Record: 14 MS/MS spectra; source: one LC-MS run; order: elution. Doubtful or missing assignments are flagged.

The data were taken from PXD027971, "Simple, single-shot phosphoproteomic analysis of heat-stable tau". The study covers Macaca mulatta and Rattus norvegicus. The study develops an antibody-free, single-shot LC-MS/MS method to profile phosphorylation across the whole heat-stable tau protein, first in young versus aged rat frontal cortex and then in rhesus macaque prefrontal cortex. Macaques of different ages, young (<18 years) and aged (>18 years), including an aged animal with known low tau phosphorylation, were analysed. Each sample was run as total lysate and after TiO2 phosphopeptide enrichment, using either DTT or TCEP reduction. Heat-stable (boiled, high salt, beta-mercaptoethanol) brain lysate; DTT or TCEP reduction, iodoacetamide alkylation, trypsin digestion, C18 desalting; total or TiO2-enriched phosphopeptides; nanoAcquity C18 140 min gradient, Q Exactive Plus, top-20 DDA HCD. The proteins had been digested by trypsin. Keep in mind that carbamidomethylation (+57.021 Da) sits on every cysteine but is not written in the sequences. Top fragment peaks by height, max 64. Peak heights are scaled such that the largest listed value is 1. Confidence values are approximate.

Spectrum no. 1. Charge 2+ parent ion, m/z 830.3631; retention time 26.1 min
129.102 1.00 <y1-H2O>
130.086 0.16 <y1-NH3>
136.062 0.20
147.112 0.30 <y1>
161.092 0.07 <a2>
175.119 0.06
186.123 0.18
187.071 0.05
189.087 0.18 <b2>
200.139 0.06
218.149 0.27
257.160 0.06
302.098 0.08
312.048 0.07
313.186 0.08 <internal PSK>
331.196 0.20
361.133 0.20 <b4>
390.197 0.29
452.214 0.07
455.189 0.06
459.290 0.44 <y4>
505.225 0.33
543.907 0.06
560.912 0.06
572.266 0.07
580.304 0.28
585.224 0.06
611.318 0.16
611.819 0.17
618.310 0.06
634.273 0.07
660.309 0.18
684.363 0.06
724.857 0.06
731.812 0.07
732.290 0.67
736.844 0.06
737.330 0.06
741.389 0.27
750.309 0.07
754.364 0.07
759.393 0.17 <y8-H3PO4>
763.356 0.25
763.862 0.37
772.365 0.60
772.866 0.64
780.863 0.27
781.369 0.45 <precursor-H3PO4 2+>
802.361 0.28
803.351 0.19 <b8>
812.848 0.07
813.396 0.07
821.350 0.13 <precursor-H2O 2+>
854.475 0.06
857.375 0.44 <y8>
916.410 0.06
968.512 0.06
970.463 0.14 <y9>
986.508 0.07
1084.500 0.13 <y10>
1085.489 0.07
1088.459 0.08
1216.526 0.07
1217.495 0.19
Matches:
#1 STGDSQNLGSSS(+79.97)PSKK | 0.70
#2 STGDSQNLGSS(+79.97)SPSKK | 0.10
#3 STGDSQNLGS(+79.97)SSPSKK | 0.10

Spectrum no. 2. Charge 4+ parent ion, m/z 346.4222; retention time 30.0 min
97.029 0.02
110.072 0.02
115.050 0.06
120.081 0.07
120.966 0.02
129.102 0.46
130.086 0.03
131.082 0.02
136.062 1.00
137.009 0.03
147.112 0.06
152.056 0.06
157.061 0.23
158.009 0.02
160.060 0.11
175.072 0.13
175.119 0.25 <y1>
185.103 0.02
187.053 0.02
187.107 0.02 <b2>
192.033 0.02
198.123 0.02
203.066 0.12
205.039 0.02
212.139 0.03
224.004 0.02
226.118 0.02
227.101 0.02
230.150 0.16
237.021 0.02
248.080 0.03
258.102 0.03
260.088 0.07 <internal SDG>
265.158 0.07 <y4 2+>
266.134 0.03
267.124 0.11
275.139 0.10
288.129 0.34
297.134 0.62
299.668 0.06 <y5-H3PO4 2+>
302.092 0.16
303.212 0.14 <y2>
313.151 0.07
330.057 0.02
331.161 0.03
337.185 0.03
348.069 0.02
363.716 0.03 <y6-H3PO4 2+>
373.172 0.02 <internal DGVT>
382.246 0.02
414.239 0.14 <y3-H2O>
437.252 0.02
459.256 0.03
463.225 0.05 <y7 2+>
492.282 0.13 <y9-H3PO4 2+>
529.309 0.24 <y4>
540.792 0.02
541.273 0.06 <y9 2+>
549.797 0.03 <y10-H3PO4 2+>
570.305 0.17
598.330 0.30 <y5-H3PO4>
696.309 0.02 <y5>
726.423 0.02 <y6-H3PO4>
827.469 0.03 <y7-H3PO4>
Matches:
#1 VSDGVTKS(+79.97)PEKR | 0.99
Cleavages seen: 7 of 11
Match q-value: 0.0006

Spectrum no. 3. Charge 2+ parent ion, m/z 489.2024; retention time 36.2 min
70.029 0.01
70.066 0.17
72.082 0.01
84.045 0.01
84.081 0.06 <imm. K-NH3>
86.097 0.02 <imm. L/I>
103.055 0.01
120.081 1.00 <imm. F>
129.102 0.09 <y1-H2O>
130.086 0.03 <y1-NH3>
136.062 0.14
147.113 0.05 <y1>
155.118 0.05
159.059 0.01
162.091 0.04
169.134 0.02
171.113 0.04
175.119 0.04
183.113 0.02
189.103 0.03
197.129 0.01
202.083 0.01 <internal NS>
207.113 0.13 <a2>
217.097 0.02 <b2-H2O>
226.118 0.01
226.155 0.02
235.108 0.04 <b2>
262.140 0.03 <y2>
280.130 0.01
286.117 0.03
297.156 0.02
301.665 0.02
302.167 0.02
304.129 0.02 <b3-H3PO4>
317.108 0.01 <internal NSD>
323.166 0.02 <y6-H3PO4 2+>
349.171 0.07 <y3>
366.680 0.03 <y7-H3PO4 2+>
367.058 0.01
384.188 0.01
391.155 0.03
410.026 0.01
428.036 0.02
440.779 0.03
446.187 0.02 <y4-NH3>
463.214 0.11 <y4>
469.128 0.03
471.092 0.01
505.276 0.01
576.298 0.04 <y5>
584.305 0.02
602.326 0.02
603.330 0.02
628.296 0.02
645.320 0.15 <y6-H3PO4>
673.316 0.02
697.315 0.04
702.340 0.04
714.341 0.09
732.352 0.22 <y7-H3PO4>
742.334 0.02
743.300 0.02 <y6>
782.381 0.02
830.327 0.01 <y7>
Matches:
#1 FSS(+79.97)INSDK | 0.99
Cleavages seen: 7 of 7
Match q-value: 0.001

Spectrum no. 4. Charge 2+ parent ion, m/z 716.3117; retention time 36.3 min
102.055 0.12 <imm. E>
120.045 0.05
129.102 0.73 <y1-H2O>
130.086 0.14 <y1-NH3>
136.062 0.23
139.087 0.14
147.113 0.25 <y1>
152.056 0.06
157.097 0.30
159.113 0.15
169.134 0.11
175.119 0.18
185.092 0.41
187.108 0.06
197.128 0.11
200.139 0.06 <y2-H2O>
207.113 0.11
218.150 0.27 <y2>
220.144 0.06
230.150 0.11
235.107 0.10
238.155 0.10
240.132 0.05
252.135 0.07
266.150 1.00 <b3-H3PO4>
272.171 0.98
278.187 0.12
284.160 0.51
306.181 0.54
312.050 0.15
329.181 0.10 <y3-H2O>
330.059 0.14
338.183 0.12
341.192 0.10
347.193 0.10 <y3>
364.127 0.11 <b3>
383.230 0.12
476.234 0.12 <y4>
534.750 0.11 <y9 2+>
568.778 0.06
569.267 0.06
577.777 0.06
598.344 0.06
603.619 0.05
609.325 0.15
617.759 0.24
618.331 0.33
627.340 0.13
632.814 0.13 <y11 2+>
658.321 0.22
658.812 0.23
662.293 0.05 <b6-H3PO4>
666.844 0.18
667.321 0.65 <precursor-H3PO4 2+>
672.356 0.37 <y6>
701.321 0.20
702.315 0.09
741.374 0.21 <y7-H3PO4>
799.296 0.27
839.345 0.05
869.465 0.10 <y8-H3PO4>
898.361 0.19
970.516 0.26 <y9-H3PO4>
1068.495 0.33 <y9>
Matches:
#1 S(+79.97)PVTKS(+79.97)PVEEAK | 0.99
Cleavages seen: 7 of 11

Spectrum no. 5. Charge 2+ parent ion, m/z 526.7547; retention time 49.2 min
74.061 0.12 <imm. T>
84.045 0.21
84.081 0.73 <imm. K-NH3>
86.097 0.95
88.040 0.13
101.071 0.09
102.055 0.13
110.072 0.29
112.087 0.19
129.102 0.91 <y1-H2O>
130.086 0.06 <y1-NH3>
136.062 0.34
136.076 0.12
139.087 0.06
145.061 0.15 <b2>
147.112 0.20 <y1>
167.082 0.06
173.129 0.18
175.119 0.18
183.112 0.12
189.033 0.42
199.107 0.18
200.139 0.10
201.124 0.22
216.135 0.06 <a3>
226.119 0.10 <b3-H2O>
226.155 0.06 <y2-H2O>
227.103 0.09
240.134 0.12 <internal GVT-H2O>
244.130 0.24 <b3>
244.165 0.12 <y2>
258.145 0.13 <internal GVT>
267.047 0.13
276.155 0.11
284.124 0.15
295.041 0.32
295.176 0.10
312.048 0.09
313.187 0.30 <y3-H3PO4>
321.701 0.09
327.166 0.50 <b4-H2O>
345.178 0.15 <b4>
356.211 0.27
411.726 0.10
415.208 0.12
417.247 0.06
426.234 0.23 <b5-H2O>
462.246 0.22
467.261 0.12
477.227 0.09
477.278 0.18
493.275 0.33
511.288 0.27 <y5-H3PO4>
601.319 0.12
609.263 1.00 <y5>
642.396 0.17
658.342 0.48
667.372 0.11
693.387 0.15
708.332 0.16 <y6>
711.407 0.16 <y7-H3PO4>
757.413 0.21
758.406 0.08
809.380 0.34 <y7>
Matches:
#1 SGVTVPTS(+79.97)PK | 0.95
Cleavages seen: 6 of 9
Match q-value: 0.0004
Protein's organism: Macaca mulatta

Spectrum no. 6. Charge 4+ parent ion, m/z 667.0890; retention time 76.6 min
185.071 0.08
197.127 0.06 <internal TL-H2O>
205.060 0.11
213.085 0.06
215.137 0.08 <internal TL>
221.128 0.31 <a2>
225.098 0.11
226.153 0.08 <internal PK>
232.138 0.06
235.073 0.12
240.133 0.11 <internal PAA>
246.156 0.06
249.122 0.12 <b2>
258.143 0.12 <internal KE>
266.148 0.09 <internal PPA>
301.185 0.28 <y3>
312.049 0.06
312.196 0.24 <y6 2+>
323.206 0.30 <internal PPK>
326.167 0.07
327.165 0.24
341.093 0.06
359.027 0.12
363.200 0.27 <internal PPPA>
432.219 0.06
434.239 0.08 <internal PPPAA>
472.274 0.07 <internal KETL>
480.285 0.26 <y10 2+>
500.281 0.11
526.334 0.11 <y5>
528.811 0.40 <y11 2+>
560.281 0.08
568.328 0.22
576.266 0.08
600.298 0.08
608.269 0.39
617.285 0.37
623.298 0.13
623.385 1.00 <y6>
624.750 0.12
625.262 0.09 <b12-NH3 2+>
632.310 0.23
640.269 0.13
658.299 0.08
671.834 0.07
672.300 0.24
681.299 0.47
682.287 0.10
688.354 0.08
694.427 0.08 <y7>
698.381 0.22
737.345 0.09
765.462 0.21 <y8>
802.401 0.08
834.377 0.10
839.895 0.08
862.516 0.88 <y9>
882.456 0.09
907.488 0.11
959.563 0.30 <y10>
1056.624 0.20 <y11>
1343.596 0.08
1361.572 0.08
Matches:
#1 FTPPAESGS(+79.97)PSKETLPPPAAPPKPGK | 0.55
#2 FTPPAES(+79.97)GSPSKETLPPPAAPPKPGK | 0.15
#3 FTPPAESGSPS(+79.97)KETLPPPAAPPKPGK | 0.10
#4 FTPPAESGSPSKET(+79.97)LPPPAAPPKPGK | 0.05
Protein's organism: Macaca mulatta

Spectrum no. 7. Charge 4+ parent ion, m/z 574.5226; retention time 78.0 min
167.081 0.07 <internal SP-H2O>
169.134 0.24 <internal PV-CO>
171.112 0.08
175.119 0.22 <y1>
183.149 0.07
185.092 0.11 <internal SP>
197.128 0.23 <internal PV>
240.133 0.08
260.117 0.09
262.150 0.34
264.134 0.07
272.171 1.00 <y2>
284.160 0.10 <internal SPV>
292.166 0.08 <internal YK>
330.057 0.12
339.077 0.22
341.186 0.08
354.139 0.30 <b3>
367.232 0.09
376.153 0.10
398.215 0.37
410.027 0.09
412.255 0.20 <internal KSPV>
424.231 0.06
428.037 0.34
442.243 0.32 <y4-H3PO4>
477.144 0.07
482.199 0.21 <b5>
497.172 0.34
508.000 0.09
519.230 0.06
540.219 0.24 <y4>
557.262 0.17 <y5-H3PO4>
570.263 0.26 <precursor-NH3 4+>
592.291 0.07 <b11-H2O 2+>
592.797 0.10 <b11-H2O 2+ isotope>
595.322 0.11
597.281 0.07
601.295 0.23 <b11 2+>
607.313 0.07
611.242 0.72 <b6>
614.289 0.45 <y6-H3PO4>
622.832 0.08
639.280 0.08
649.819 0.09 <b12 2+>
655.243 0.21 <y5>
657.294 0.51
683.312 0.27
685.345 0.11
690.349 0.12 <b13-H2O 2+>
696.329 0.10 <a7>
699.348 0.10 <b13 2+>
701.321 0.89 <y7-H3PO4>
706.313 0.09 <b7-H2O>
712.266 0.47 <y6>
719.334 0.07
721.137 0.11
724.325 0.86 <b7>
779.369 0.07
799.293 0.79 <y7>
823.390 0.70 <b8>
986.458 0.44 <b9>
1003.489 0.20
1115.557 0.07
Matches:
#1 TDHGAEIVYKSPVVSGDTS(+79.97)PR | 0.95
#2 TDHGAEIVYKSPVVSGDT(+79.97)SPR | 0.05
Cleavages seen: 15 of 20

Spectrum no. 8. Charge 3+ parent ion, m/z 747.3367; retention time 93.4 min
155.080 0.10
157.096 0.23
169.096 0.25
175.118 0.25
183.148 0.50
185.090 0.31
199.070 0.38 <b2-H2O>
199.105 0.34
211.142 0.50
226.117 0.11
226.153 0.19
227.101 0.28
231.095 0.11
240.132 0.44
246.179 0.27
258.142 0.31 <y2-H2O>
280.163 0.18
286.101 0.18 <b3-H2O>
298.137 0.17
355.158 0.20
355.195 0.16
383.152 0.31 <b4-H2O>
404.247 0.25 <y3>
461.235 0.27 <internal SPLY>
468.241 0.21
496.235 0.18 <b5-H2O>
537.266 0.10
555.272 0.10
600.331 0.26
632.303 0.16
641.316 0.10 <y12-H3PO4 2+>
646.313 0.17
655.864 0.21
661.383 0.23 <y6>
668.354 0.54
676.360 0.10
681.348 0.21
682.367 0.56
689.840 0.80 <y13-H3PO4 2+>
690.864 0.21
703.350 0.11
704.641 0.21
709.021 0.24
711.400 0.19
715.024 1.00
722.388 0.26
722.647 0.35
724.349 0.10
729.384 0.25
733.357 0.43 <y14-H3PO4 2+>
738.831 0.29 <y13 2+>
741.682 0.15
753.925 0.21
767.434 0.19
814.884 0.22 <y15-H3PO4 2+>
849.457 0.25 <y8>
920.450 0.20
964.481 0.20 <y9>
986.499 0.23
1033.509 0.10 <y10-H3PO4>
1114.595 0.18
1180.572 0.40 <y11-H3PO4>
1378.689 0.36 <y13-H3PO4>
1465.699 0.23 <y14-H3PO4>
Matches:
#1 ESSPLYSPTFS(+79.97)DSTSAVKEK | 0.95
Cleavages seen: 5 of 19
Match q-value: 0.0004

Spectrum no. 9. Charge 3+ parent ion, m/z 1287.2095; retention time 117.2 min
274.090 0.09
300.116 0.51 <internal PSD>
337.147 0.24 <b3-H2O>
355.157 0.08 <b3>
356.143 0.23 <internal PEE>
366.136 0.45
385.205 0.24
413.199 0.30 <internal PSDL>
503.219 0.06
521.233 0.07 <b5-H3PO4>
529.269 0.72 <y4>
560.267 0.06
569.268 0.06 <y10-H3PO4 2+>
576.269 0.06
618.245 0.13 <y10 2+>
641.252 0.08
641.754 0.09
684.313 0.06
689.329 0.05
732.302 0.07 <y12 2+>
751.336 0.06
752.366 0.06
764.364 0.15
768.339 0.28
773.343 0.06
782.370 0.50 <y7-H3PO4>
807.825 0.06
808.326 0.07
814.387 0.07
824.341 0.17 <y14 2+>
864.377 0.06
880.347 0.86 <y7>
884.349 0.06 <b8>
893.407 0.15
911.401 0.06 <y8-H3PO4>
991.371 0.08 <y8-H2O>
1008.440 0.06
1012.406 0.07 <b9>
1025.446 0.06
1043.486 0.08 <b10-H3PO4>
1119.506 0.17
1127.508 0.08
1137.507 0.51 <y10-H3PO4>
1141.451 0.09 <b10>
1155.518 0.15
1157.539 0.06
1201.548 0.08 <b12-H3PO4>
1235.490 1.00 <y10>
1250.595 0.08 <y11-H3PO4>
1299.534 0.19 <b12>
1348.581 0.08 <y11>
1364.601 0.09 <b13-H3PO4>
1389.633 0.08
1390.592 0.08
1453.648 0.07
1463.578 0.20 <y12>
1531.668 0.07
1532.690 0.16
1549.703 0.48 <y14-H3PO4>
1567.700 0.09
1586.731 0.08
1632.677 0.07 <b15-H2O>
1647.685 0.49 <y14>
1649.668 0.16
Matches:
#1 EPQPS(+79.97)PPAQETGYSTLAQSYPSDLPEEPSS(+79.97)PQER | 0.75
#2 EPQPS(+79.97)PPAQETGYSTLAQSYPSDLPEEPS(+79.97)SPQER | 0.15

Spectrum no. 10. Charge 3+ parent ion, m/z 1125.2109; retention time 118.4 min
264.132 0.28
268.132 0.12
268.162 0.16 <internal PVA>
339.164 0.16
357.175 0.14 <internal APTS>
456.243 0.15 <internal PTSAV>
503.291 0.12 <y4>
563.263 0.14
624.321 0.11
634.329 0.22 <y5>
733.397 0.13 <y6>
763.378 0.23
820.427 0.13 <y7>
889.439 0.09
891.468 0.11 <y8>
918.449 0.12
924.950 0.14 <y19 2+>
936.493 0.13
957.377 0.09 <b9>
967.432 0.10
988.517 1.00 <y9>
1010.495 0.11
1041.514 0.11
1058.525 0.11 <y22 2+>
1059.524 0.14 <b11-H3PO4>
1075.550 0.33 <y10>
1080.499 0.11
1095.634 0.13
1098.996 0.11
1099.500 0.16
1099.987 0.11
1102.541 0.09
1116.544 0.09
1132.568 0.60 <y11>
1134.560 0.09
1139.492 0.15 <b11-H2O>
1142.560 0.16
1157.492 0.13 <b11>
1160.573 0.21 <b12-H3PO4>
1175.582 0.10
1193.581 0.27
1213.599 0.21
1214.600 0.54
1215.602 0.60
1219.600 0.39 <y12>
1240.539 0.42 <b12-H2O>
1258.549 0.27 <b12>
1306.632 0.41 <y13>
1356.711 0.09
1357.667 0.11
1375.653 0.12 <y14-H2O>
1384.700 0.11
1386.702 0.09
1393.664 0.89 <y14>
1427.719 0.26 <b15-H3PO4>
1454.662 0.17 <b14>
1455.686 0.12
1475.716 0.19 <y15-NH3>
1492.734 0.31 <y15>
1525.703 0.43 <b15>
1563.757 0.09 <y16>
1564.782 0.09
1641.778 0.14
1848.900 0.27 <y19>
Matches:
#1 KLS(+79.97)TTGSSDSITPVAPTSAVSSSGSPASVMTNIR | 0.30
#2 KLSTTGS(+79.97)SDSITPVAPTSAVSSSGSPASVMTNIR | 0.25
#3 KLST(+79.97)TGSSDSITPVAPTSAVSSSGSPASVMTNIR | 0.15
#4 KLSTT(+79.97)GSSDSITPVAPTSAVSSSGSPASVMTNIR | 0.15
#5 another sequence or form | 0.15

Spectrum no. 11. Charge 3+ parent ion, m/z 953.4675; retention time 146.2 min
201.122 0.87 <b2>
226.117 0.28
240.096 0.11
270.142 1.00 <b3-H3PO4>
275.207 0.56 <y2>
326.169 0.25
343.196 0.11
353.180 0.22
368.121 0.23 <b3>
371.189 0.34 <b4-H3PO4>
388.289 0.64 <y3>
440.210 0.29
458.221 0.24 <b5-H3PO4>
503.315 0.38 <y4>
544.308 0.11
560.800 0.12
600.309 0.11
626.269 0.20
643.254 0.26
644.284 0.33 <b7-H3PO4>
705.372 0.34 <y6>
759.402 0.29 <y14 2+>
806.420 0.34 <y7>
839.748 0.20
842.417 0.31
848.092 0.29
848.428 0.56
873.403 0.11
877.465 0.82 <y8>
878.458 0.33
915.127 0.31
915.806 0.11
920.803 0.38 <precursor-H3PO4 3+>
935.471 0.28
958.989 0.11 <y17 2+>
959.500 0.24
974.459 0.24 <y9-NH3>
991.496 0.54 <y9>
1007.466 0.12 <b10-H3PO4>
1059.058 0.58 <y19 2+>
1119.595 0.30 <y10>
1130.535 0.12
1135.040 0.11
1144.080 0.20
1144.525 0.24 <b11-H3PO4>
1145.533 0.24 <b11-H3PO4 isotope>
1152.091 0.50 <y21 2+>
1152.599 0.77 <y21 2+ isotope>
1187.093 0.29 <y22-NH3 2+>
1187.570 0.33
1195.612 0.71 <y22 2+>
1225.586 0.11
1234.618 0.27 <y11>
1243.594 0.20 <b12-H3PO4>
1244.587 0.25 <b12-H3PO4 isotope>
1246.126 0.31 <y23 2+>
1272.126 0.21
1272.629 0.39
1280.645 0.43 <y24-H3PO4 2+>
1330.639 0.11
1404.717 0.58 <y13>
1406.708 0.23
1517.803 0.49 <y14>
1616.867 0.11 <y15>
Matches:
#1 SLS(+79.97)TSGESLYHVLGLDKNATSDDIKK | 0.95
Cleavages seen: 18 of 25
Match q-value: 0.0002

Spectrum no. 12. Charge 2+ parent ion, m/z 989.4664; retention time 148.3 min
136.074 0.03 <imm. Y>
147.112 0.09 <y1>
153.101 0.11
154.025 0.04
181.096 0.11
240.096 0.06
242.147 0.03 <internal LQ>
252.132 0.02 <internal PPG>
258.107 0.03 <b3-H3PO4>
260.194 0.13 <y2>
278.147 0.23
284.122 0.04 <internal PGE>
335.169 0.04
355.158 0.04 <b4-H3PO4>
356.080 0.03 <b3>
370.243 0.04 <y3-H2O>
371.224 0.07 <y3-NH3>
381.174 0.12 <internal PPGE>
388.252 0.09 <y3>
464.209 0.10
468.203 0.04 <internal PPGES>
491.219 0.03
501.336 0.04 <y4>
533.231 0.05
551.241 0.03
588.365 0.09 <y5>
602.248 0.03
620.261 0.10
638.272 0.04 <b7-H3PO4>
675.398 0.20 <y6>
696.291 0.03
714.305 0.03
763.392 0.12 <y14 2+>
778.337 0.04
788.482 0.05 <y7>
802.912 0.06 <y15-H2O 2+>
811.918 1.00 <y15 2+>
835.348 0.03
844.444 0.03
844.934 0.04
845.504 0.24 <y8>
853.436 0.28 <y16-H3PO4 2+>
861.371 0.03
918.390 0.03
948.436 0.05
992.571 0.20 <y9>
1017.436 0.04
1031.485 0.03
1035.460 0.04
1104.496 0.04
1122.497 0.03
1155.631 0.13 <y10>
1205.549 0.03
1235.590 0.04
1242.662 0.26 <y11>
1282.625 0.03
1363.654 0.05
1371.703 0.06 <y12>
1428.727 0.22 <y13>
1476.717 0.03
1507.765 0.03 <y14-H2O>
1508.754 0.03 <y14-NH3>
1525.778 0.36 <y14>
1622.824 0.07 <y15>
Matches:
#1 SST(+79.97)PPGESYFGLSSLQLK | 0.60
#2 SS(+79.97)TPPGESYFGLSSLQLK | 0.25
#3 S(+79.97)STPPGESYFGLSSLQLK | 0.15

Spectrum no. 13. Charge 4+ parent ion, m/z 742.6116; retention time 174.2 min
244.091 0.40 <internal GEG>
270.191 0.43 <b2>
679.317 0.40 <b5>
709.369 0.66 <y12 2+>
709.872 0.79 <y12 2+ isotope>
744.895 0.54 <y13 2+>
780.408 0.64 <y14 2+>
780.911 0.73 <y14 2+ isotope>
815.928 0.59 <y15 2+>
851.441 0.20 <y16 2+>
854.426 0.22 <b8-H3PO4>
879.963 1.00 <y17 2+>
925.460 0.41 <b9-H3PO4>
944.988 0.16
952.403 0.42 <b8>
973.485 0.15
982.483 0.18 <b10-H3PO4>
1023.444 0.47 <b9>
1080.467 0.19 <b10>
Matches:
#1 RLS(+79.97)LESEGAGEGAAAAPELSALEEAFRR | 0.80
#2 RLSLES(+79.97)EGAGEGAAAAPELSALEEAFRR | 0.10

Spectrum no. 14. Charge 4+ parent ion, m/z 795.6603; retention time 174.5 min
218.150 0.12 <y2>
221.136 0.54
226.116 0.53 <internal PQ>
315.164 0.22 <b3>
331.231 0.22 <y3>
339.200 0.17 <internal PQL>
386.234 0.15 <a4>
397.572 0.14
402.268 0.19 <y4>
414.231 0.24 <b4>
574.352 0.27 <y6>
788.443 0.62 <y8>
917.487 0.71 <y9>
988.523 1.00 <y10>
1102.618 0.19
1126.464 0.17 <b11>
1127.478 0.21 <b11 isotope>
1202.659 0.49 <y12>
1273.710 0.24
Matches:
#1 LSNVSSSGS(+79.97)INLLESPQLATLAEDVTAALAK | 0.20
#2 LSNVSSS(+79.97)GSINLLESPQLATLAEDVTAALAK | 0.20
#3 LSNVSS(+79.97)SGSINLLESPQLATLAEDVTAALAK | 0.20
#4 LSNVSSSGSINLLES(+79.97)PQLATLAEDVTAALAK | 0.15
#5 another sequence or form | 0.25